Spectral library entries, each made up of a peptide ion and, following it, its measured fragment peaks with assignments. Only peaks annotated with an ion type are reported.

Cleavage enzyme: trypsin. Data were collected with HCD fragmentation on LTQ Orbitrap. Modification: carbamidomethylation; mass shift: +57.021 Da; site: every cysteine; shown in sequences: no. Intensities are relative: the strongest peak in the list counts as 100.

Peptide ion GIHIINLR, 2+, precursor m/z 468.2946
(143.118,34%) [a2]
(158.093,7%) [y1-NH3]
(171.113,10%) [b2]
(175.119,31%) [y1]
(223.155,32%) [int. IH-CO]
(251.151,22%) [int. IH]
(290.162,20%) [b3-H2O]
(308.172,46%) [b3]
(383.240,100%) [y6++]
(402.248,8%) [y3]
(421.257,6%) [b4]
(515.332,72%) [y4]
(628.414,83%) [y5]
(765.480,21%) [y6]
Conf.: 0.98